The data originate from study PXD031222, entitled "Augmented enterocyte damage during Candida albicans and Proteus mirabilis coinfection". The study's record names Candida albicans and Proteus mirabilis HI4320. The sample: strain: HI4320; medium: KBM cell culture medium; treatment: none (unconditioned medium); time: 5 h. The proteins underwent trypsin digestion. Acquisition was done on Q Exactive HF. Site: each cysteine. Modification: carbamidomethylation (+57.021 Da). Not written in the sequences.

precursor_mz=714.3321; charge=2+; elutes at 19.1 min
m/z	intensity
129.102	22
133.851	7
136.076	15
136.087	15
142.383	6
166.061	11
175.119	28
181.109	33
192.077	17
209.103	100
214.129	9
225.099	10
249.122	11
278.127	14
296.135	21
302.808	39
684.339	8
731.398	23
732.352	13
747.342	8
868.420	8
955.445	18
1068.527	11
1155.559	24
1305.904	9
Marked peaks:
- 175.119: y1
- 209.103: b2
- 296.135: b3
- 868.420: y8-CH4SO
- 955.445: y9-CH4SO
- 1068.527: y10-CH4SO
- 1155.559: y11-CH4SO
- 278.127: b3-H2O
- 181.109: a2
- 225.099: HS internal
- 136.076: immonium Y
Proposed peptide: AHSLSGSM[Oxidation]TTTYR
Estimated probability: 90%
Next best: none found
Formula: C58H94N18O22S
Error: -1.0 ppm
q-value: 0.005
Source protein: Exported protein (PMI1017, B4ETI9)
Organism: Proteus mirabilis
Precursor neutral mass: 1426.650 Da
Order not shown by the fragments: A1-H2, L4-Y12